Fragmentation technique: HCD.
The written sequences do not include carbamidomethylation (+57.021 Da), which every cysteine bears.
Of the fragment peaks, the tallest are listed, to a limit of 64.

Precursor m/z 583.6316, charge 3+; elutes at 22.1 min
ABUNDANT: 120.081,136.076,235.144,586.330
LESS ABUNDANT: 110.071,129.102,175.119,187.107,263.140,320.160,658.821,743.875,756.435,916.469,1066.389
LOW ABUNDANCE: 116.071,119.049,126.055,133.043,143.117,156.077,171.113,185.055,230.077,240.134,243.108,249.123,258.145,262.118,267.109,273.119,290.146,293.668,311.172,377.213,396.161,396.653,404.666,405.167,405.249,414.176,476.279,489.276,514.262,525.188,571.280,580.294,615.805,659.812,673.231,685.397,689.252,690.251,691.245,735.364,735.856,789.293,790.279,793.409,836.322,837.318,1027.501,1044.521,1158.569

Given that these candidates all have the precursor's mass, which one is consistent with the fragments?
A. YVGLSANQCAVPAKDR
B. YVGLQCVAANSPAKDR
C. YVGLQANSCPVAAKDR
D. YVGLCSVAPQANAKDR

Select A (YVGLSANQCAVPAKDR). Compare the matched b and y ions: 15 for A, 10 for B, 10 for C and 8 for D.

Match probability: 0.99
Peaks accounted for: imm C(cam) 133.04 | imm Y 136.08 | int. GL-CO 143.12 | int. GL 171.11 | y1 175.12 | a2 235.14 | int. GLS-H2O 240.13 | int. NQ 243.11 | int. GLS 258.15 | b2 263.14 | y2-NH3 273.12 | y2 290.15 | y5(2+) 293.67 | b3 320.16 | y4 489.28 | y10-NH3(2+) 571.28 | y5 586.33 | y12(2+) 658.82 | y6 685.40 | y14-NH3(2+) 735.36 | y14(2+) 743.88 | y7 756.44 | y15(2+) 793.41 | y8 916.47 | y9-NH3 1027.50 | y9 1044.52 | y10 1158.57